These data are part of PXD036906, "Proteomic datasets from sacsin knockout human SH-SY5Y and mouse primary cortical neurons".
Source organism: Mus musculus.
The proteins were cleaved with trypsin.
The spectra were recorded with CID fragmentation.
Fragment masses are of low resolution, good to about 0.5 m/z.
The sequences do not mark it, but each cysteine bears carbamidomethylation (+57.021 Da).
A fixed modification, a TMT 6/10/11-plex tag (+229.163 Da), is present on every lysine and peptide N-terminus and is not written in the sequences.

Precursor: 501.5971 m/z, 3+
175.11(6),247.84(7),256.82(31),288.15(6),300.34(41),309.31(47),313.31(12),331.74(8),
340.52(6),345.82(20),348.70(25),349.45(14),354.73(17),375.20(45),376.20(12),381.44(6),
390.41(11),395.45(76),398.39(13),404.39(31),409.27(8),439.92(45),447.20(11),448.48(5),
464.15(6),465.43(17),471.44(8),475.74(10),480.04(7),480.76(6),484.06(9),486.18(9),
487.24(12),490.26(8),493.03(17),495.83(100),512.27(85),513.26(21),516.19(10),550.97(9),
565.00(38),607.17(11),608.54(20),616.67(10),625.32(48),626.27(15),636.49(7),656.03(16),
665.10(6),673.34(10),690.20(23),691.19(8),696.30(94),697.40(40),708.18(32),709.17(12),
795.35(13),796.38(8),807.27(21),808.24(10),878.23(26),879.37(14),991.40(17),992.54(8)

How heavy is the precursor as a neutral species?
The calculation (m/z − 1.00728) × 3 returns 1501.769 Da.

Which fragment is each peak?
495.83: p-H2O+++
696.30: y(6)+
512.27: y(4)+
625.32: y(5)+
439.92: b(6)++
375.20: y(3)+
697.40: y(6)+ isotope
565.00: b(8)++
708.18: b(4)+
256.82: y(4)++
404.39: b(5)++
878.23: b(6)+
348.70: y(6)++
690.20: b(4)-H2O+
513.26: y(4)+ isotope
807.27: b(5)+
608.54: b(9)++ or y(10)++
991.40: b(7)+
626.27: y(5)+ isotope
879.37: b(6)+ isotope
398.39: y(7)++
795.35: y(7)+
709.17: b(4)+ isotope
313.31: y(5)++
376.20: y(3)+ isotope
487.24: b(7)-H2O++
447.20: b(2)+
607.17: b(3)+
808.24: b(5)+ isotope
992.54: b(7)+ isotope
691.19: b(4)-H2O+ isotope
796.38: y(7)+ isotope
665.10: b(10)++
175.11: y(1)+
288.15: y(2)+

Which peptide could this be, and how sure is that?
  GCCTVALHSIR 99%

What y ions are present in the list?
y1, y2, y3, y4, y5, y6 and y7.

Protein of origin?
Syntaphilin (Snph, Q80U23), residues 465 to 475.